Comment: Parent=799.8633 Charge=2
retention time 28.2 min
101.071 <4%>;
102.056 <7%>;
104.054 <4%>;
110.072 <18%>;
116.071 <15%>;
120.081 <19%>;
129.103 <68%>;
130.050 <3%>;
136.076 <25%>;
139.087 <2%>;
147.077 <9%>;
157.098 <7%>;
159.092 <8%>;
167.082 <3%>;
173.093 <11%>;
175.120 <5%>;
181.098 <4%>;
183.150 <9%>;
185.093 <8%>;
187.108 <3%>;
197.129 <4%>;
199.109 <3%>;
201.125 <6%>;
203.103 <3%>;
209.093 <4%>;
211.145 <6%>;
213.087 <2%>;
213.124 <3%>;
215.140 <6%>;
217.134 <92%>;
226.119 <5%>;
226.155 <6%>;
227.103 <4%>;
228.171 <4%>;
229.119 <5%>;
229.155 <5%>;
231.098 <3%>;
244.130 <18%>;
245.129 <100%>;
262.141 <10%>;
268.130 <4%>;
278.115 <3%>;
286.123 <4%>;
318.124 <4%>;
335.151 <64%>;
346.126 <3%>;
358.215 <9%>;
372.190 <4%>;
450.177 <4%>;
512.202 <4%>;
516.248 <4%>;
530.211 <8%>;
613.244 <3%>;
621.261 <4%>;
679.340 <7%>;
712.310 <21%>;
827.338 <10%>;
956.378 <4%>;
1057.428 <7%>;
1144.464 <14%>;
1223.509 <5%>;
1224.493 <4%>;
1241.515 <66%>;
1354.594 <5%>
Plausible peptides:
1) PFLPSTEDVYDC(+57.02)R | very strong
Formula: C70H103N17O24S | Calculated monoisotopic mass: 1597.7083 Da | Precursor mass error: +2.4 ppm | Intensity explained: 67% | Bond coverage: 11 of 12 | From protein: HLA class II histocompatibility antigen, DR alpha chain (HLA-DRA, P01903) | Organism: Homo sapiens | Residues the ladder does not order: P1-F2
Peaks accounted for: b2 at 245.129, a2 at 217.134, y10 at 1241.515, y2 at 335.151, imm. Y at 136.076, y5 at 712.310, imm. F at 120.081, y9 at 1144.464, y6 at 827.338, b3 at 358.215, int. LP-CO at 183.150, int. PS at 185.093, int. PSTED at 530.211, y8 at 1057.428, imm. E at 102.056, int. PS-CO at 157.098, int. LP at 211.145, y10-H2O at 1223.509, y1 at 175.120, y11 at 1354.594, y2-NH3 at 318.124, y7 at 956.378, y10-NH3 at 1224.493, y3 at 450.177, y10 2+ at 621.261, y4 at 613.244, int. TE at 231.098, int. TED at 346.126, int. PS-H2O at 167.082, int. TE-CO at 203.103, int. TE-H2O at 213.087

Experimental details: Taxonomy: Homo sapiens. HLA-DQ was affinity purified with anti-DQ antibody SPV-L3, and peptides were acid eluted and desalted on C18 tips. Analysis used nano-LC on a PepMap C18 15 cm column with a 45 min gradient, Q Exactive data-dependent MS/MS, and MaxQuant label-free quantification. Experimental condition: strain: EBV-transformed B-lymphoblastoid cell line; material: cells; medium: RPMI with 10% fetal calf serum; extract: HLA-DQ bound peptides, anti-DQ affinity purification and acid elution; method: nano-LC C18, Q Exactive data-dependent acquisition, positive mode. MS2 fragmentation method: HCD.